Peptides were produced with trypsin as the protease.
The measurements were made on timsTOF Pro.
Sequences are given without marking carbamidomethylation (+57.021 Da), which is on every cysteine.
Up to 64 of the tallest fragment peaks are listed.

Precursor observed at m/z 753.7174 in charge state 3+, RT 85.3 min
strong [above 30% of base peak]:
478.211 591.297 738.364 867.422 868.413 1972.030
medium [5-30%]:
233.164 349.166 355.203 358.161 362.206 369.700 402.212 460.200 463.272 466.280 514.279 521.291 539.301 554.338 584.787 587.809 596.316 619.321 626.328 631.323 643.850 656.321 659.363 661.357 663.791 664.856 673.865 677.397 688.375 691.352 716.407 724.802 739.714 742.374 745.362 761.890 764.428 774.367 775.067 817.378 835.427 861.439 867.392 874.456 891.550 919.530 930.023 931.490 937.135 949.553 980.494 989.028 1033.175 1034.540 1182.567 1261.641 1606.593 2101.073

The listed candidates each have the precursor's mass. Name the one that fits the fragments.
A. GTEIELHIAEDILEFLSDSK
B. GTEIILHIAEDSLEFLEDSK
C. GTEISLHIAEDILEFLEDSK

B. Matches among the b and y ions: 3 for A, 12 for B and 8 for C.

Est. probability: 0.99
Peak assignments:
- y3 +DSK, 349.166
- y4 +E, 478.211
- y5 +L, 591.297
- y6 +F, 738.364
- y7 +E, 867.422
- y8 +L, 980.494
- y10 +DS, 1182.567
- y17, 1972.030
- y18 +E, 2101.073
- b5, 514.279
- b7 +LH, 764.428
- b10(2+) +IAE, 539.301
- y4-H2O, 460.200
- b11-H2O(2+), 587.809
- b12-H2O, 1261.641
- b12-H2O(2+), 631.323
- int. LED, 358.161